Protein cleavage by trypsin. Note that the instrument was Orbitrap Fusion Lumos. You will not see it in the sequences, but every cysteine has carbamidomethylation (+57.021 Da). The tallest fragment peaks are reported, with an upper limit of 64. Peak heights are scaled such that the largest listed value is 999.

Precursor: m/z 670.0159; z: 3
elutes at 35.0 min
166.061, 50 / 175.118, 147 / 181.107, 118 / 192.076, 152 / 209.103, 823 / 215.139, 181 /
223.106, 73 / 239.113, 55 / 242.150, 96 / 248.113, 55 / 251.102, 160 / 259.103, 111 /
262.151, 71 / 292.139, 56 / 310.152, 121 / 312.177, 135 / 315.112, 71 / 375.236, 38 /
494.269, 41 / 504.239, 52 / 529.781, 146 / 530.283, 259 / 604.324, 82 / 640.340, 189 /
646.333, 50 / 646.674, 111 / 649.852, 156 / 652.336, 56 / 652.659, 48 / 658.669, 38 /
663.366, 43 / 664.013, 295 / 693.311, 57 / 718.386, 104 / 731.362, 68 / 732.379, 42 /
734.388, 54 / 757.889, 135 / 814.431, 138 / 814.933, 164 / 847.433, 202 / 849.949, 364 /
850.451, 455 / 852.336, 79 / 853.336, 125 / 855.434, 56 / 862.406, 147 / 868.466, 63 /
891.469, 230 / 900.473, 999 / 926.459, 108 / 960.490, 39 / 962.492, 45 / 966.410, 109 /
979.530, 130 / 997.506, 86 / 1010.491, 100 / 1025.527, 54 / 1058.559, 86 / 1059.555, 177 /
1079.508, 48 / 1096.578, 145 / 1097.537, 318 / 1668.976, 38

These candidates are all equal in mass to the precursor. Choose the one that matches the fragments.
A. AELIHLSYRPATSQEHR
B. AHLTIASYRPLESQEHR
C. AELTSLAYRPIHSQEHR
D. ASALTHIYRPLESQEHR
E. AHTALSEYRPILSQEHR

(E)
Count the b and y ions that match: 2 for A, 4 for B, 2 for C, 2 for D and 11 for E.

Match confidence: 99%
Peak identities: 175.118 (y1), 181.107 (a2), 209.103 (b2), 239.113 (int. HT), 292.139 (b3-H2O), 310.152 (b3), 312.177 (y2), 494.269 (b5), 646.333 (y16+++), 649.852 (y10++), 664.013 (prec-H2O+++), 757.889 (y12++), 814.431 (y13++), 814.933 (y13++ isotope), 849.949 (y14++), 850.451 (y14++ isotope), 891.469 (y15-H2O++), 900.473 (y15++), 960.490 (y16-NH3++), 979.530 (y8)
Probable second peptide in the scan: LQVEEVHQLSR, 2+, precursor 669.36. Ions: 242.150 (b2), 262.151 (y2), 375.236 (y3), 868.466 (y7), 997.506 (y8), 1096.578 (y9)